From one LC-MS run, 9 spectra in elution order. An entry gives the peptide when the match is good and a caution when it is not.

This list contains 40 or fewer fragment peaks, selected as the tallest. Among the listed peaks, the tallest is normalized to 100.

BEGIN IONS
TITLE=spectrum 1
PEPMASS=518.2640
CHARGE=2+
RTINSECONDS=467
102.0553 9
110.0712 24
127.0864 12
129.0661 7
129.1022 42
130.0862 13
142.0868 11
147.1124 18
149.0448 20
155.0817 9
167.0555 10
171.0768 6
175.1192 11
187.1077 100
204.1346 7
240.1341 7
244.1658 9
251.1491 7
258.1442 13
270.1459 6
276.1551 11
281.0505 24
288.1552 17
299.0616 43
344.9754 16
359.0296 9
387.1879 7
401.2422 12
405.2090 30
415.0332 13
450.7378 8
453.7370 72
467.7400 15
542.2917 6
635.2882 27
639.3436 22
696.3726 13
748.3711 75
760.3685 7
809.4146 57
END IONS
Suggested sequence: TK(cm)LTEEEK [more likely than not, 75%]
Precursor neutral mass: 1034.513 Da
Marked peaks: {"y1": 147.1124, "y2": 276.1551, "y5": 635.2882, "y6": 748.3711, "y7^2": 467.7400, "b2": 288.1552, "b3": 401.2422, "b6": 760.3685, "y1-18": 129.1022, "y1-17": 130.0862, "y2-18": 258.1442, "y3-18": 387.1879, "b2-18": 270.1459, "Imm-E": 102.0553}

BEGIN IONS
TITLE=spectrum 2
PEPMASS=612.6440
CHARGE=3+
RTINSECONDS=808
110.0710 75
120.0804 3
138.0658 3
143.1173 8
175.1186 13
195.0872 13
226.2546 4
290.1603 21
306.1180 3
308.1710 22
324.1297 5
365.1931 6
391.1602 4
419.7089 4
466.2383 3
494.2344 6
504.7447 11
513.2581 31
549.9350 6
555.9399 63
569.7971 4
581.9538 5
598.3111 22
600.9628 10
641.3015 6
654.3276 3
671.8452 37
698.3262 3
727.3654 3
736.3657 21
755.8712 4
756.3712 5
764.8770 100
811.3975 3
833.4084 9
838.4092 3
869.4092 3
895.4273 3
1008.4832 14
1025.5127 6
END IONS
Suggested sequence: GLHGEFGLP(ox)GP(ox)AGPRGER [less likely, 35%] or GLHGEFGLP(ox)GPAGP(ox)RGER [less likely, 5%]
Precursor neutral mass: 1834.910 Da
Marked peaks, taking the likeliest candidate: {"y1": 175.1186, "y10": 1025.5127, "y10^2": 513.2581, "y11^2": 569.7971, "y12^2": 598.3111, "y13^2": 671.8452, "y14^2": 736.3657, "y15^2": 764.8770, "y16^2": 833.4084, "y16^3": 555.9399, "b3": 308.1710, "b4": 365.1931, "b5": 494.2344, "b6": 641.3015, "b7": 698.3262, "y6-17": 654.3276, "y8-17": 838.4092, "y8-17^2": 419.7089, "y10-17": 1008.4832, "y10-17^2": 504.7447, "y14-18^2": 727.3654, "y15-18^2": 755.8712, "y15-17^2": 756.3712, "b3-18": 290.1603, "a2": 143.1173, "a5": 466.2383, "internal-HG": 195.0872, "internal-HGE-18": 306.1180, "internal-HGE": 324.1297, "internal-GEFG": 391.1602, "Imm-H": 110.0710, "Imm-F": 120.0804}

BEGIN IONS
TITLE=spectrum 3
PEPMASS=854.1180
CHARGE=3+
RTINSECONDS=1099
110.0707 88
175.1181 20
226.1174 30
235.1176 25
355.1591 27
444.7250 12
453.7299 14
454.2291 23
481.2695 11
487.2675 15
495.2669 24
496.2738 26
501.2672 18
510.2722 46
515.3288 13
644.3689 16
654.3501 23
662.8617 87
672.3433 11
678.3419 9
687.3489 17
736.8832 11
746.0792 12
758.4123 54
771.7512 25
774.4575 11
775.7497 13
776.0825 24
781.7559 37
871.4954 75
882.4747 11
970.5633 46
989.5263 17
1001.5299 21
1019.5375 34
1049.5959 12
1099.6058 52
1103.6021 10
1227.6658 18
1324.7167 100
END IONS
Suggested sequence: unassigned
Precursor neutral mass: 2559.332 Da

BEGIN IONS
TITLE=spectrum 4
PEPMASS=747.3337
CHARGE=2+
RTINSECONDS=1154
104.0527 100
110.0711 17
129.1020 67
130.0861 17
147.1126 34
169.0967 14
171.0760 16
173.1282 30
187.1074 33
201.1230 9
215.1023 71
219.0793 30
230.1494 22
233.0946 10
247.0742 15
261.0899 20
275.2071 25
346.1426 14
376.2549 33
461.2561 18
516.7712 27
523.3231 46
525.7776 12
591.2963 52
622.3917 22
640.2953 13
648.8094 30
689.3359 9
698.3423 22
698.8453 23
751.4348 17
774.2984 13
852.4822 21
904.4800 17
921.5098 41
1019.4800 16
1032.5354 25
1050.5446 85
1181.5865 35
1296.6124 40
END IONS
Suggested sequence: VDMES(ph)TEVFTKK [highly likely, 90%] or VDMEST(ph)EVFTKK [less likely, 5%]
Formula: C61H101N14O25PS | Intensity explained: 85% | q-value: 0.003 | Protein: Alpha-S2-casein (CSN1S2, P02663) | Organism: Bos taurus | Precursor neutral mass: 1492.653 Da
Marked peaks, taking the likeliest candidate: {"y1": 147.1126, "y2": 275.2071, "y3": 376.2549, "y4": 523.3231, "y5": 622.3917, "y6": 751.4348, "y7": 852.4822, "y8": 1019.4800, "b2": 215.1023, "b3": 346.1426, "y1-18": 129.1020, "y1-17": 130.0861, "y8-98": 921.5098, "y8-98^2": 461.2561, "y9-98": 1050.5446, "y9-98^2": 525.7776, "y10-98": 1181.5865, "y10-98^2": 591.2963, "y11-98": 1296.6124, "y11-98^2": 648.8094, "b7-98": 774.2984, "a2": 187.1074, "precursor-98^2": 698.3423, "internal-DM-28": 219.0793, "internal-TK": 230.1494, "internal-ME-28": 233.0946, "internal-DM": 247.0742, "internal-ME": 261.0899, "Imm-M": 104.0527, "precursor-98^2 M+1": 698.8453}

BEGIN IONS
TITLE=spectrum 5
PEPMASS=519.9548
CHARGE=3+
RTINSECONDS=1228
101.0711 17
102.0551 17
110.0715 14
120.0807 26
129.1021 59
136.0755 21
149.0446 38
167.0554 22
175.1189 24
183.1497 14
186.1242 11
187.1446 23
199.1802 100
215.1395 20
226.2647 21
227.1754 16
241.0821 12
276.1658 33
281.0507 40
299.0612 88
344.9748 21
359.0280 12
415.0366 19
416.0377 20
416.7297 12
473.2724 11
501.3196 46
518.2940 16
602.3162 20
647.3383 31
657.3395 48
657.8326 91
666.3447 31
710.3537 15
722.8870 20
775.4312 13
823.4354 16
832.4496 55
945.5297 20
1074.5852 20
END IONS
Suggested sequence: LIQEELGKQ(deam)LETR [almost certain, 99%]
Formula: C67H116N18O24 | Intensity explained: 53% | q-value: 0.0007 | Protein: Collagen alpha-1(XXII) chain (COL22A1, Q8NFW1) | Organism: Homo sapiens | Precursor neutral mass: 1556.843 Da
Marked peaks: {"y1": 175.1189, "y2": 276.1658, "y4": 518.2940, "y5": 647.3383, "y6": 775.4312, "y7": 832.4496, "y7^2": 416.7297, "y8": 945.5297, "y8^2": 473.2724, "y9": 1074.5852, "y10^2": 602.3162, "y11^2": 666.3447, "y12^2": 722.8870, "b2": 227.1754, "y11-18^2": 657.3395, "y11-17^2": 657.8326, "a2": 199.1802, "internal-GK": 186.1242, "Imm-Q": 101.0711, "Imm-E": 102.0551}

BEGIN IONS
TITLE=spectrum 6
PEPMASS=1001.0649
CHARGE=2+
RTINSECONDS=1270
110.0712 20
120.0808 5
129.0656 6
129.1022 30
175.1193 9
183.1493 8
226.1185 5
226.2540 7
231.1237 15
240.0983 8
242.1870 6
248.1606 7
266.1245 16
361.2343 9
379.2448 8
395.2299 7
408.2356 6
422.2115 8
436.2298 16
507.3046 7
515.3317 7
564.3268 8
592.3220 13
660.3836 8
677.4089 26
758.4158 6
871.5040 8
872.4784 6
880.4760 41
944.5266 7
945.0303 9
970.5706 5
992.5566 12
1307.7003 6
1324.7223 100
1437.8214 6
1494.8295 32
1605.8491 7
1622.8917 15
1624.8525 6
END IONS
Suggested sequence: IKHQGLPQEVLNENLLR [almost certain, 99%]
Formula: C88H149N27O26 | Intensity explained: 75% | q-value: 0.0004 | Protein: Alpha-S1-casein (CSN1S1, P02662) | Organism: Bos taurus | Precursor neutral mass: 2000.115 Da
Marked peaks: {"y1": 175.1193, "y4": 515.3317, "y6": 758.4158, "y7": 871.5040, "y8": 970.5706, "y11": 1324.7223, "y12": 1437.8214, "y13": 1494.8295, "y14": 1622.8917, "y15^2": 880.4760, "y16^2": 944.5266, "b2": 242.1870, "b3": 379.2448, "b4": 507.3046, "b5": 564.3268, "b6": 677.4089, "y11-17": 1307.7003, "y14-17": 1605.8491, "b3-18": 361.2343, "b6-17": 660.3836, "precursor-17^2": 992.5566, "internal-PQ": 226.1185, "internal-HQ": 266.1245, "internal-HQGL": 436.2298, "Imm-H": 110.0712, "y16^2 M+1": 945.0303}

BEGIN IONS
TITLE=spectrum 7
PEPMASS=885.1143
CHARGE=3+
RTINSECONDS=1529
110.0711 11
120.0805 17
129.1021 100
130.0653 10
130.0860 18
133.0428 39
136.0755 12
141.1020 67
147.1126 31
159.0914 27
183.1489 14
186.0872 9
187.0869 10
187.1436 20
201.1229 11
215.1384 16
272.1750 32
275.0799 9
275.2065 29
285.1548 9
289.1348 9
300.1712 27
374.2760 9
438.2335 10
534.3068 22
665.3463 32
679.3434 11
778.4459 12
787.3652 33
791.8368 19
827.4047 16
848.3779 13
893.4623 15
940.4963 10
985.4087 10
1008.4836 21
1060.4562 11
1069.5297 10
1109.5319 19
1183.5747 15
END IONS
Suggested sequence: ITVDDKHYQK(cm)ALNEINQFYQK [less likely, 20%] or ITVDDK(cm)HYQKALNEINQFYQK [less likely, 20%]
Precursor neutral mass: 2652.321 Da
Marked peaks, taking the likeliest candidate: {"y1": 147.1126, "y3": 438.2335, "y6": 827.4047, "y7": 940.4963, "y8": 1069.5297, "y9": 1183.5747, "b2": 215.1384, "b11^2": 679.3434, "y1-18": 129.1021, "y1-17": 130.0860, "a2": 187.1436, "Imm-H": 110.0711, "Imm-F": 120.0805, "Imm-Y": 136.0755}

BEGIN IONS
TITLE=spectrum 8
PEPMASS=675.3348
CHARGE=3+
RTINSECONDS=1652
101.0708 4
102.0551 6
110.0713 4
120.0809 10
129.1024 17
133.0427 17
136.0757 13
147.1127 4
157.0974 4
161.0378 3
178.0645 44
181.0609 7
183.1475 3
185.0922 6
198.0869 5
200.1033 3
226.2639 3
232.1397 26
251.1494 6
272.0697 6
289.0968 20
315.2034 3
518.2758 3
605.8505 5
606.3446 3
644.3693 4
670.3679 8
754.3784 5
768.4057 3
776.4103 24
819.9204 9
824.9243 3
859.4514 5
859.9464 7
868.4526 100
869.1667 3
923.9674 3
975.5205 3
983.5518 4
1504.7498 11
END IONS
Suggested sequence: C(cam)QPSPDEARPLQ(deam)ALLDGR [highly likely, 85%]
Formula: C84H138N26O30S | Intensity explained: 62% | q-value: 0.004 | Protein: Insulin-like growth factor-binding protein 3 (IGFBP3, P17936) | Organism: Homo sapiens | Precursor neutral mass: 2022.983 Da
Marked peaks: {"y2": 232.1397, "y6": 644.3693, "y9": 983.5518, "y11^2": 605.8505, "y12^2": 670.3679, "y14^2": 776.4103, "y15^2": 819.9204, "y16^2": 868.4526, "b2": 289.0968, "y16-18^2": 859.4514, "y16-17^2": 859.9464, "y17-17^2": 923.9674, "b2-17": 272.0697, "a1": 133.0427, "internal-PS-28": 157.0974, "internal-PS": 185.0922, "Imm-Q": 101.0708, "Imm-E": 102.0551}

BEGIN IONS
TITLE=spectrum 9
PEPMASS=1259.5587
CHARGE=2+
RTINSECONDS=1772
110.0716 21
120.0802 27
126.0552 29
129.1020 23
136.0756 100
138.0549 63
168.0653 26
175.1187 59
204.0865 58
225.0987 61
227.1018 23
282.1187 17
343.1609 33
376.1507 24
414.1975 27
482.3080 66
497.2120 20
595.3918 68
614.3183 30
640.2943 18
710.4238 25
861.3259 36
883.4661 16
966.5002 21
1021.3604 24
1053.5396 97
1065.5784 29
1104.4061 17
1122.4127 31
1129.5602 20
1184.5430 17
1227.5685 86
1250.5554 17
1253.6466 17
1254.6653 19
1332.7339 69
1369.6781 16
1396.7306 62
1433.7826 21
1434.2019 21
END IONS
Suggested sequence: SHGSQC(cam)GFC(cam)TPGIVM(ox)SMYTLLR [more likely than not, 70%] or SHGSQC(cam)GFC(cam)TP(ox)GIVMSMYTLLR [less likely, 15%]
Protein: Xanthine dehydrogenase/oxidase (XDH, P47989) | Organism: Homo sapiens | Precursor neutral mass: 2517.103 Da
Marked peaks, taking the likeliest candidate: {"y1": 175.1187, "y7": 883.4661, "y9": 1129.5602, "y12": 1396.7306, "b2": 225.0987, "b3": 282.1187, "b5": 497.2120, "b8": 861.3259, "b9": 1021.3604, "b10": 1122.4127, "y8-64": 966.5002, "y9-64": 1065.5784, "y12-64": 1332.7339, "y13-64": 1433.7826, "b10-18": 1104.4061, "precursor-64^2": 1227.5685, "precursor-18^2": 1250.5554, "Imm-H": 110.0716, "Imm-F": 120.0802, "Imm-Y": 136.0756}

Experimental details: organism=Homo sapiens. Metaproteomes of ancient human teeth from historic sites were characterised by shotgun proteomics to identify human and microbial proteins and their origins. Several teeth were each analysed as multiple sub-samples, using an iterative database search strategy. Sample details: material: ancient tooth. The digesting enzyme was trypsin. Source instrument: Orbitrap Exploris 480.